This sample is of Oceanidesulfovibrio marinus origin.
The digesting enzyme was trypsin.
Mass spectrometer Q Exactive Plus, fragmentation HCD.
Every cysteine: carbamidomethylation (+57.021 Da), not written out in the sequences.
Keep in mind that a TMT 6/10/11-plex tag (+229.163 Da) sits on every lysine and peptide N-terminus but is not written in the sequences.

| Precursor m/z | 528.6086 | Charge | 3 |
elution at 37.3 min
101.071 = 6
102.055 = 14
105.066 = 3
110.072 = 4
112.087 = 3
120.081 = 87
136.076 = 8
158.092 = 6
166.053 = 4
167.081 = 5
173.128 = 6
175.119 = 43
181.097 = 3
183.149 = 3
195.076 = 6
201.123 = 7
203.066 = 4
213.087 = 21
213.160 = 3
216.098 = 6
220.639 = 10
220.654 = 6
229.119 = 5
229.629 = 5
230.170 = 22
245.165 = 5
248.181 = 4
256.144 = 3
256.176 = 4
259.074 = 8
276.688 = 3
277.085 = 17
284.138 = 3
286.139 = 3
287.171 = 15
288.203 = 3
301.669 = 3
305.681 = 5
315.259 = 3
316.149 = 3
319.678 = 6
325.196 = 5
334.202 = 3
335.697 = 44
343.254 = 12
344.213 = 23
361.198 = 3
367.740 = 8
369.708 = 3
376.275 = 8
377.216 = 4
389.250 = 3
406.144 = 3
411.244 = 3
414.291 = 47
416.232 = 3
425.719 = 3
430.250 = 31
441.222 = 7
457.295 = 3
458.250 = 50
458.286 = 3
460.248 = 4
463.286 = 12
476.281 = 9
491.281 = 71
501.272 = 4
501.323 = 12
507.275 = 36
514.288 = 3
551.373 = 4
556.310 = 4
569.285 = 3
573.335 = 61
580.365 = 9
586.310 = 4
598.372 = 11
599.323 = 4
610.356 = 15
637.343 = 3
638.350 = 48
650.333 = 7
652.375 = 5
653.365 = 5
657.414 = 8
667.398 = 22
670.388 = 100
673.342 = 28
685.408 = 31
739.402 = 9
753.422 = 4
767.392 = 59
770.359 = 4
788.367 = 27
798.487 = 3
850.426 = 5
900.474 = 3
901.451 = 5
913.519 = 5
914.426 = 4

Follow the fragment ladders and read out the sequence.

The neutral mass of the precursor (m/z 528.6086, 3+) is 1582.804 Da.

y series, C-terminal residue first, counted from water plus a proton (19.018):
y1 175.119: +156.101 = R
y2 288.203: +113.084 = L/I
y3 389.250: +101.047 = T
y4 476.281: +87.031 = S
y5 573.335: +97.054 = P
y6 670.388: +97.053 = P
Last y ion to whole peptide (MH+): 913.42 = a stretch of undetermined residues

Start at 1.007 (a proton) and follow the b series from the N-terminus:
b1 344.213: +343.206 = N with the terminal +229.16
b2 491.281: +147.068 = F
b3 638.350: +147.069 = F
b4 767.392: +129.042 = E
b5 914.426: +147.034 = M(+15.99)

The match is the peptide NFFEM[Oxidation]PPSTIR. Its calculated mass is 1582.802 Da. Telling L from I takes more than these masses.

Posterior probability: 99%
Peak assignments: 175.119 is y_1 | 288.203 is y_2 | 389.250 is y_3 | 476.281 is y_4 | 573.335 is y_5 | 287.171 is y_5++ | 670.388 is y_6 | 335.697 is y_6++ | 344.213 is b_1 | 491.281 is b_2 | 638.350 is b_3 | 767.392 is b_4 | 914.426 is b_5 | 158.092 is y_1-NH3 | 556.310 is y_5-NH3 | 652.375 is y_6-H2O | 653.365 is y_6-NH3 | 753.422 is y_7-CH4SO | 850.426 is b_5-CH4SO | 463.286 is a_2 | 610.356 is a_3 | 739.402 is a_4 | 507.275 is p-CH4SO+++ | 259.074 is EM[Oxidation]-H2O internal | 277.085 is EM[Oxidation] internal | 286.139 is PST internal | 102.055 is E immonium | 112.087 is R-NH3 immonium | 120.081 is F immonium | 230.170 is cleaved tag